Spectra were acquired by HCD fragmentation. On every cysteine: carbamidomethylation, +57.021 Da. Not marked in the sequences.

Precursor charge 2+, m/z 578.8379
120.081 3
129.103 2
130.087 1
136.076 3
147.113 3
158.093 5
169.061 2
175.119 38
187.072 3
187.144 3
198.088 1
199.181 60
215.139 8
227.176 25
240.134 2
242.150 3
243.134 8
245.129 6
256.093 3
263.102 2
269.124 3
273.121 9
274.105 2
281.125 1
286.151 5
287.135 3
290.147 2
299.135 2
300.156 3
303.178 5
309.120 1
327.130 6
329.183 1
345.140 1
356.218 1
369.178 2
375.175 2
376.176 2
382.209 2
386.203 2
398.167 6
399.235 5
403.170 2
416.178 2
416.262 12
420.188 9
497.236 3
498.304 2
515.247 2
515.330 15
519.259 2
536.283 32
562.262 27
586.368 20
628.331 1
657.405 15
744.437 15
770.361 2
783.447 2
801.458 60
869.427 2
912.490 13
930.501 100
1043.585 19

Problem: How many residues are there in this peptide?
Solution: 11 residues long.

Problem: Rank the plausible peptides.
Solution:
- ILEGSAAVLQR, probability 99%

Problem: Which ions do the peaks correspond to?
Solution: 158.093 y1-NH3; 169.061 EG-H2O internal; 175.119 y1; 187.072 EG internal; 199.181 a2; 215.139 LE-CO internal; 227.176 b2; 242.150 LQ internal; 243.134 LE internal; 256.093 EGS-H2O internal; 274.105 EGS internal; 286.151 y2-NH3; 287.135 GSAA internal; 300.156 LEG internal; 303.178 y2; 329.183 SAAV internal; 345.140 EGSA internal; 356.218 b3; 399.235 y3-NH3; 416.262 y3; 498.304 y4-NH3; 515.330 y4; 586.368 y5; 657.405 y6; 744.437 y7; 783.447 y8-H2O; 801.458 y8; 912.490 y9-H2O; 930.501 y9; 1043.585 y10

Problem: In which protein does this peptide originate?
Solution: cAMP-dependent protein kinase type I-alpha regulatory subunit (PRKAR1A, P10644), residues 295 to 305.

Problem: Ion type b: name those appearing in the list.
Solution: b2 and b3.